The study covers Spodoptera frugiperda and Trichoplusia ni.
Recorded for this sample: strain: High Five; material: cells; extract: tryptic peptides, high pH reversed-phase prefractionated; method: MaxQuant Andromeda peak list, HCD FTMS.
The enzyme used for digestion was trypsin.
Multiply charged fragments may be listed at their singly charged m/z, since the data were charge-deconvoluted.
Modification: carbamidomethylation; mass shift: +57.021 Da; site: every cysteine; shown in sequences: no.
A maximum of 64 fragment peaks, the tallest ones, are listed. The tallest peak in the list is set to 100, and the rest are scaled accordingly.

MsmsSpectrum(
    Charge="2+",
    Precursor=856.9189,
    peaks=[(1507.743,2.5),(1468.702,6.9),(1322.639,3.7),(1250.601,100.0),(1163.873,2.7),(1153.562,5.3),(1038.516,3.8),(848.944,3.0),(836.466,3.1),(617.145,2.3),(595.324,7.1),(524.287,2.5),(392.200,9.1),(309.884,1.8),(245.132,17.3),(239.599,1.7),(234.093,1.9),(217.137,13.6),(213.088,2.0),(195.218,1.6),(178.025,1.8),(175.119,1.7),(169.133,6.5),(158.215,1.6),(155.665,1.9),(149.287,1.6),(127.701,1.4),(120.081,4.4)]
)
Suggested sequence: LMFAPDSDQLAYSVR
Confidence: 0.99
Modified residues: none
Mass error: -0.4 ppm
Explained intensity: 83%
Backbone bonds with an ion: 9 of 14
From protein: NAD(+) kinase (LOC113504343, A0A7E5WPZ8)
Protein positions: 355-369
Taxon: Trichoplusia ni
Observed mass: 1711.823 Da
Assigned peaks: 175.119 -> y1, 524.287 -> y4, 595.324 -> y5, 836.466 -> y7, 1038.516 -> y9, 1153.562 -> y10, 1250.601 -> y11, 1468.702 -> y13, 245.132 -> b2, 392.200 -> b3, 217.137 -> a2, 213.088 -> PD internal, 120.081 -> Imm-F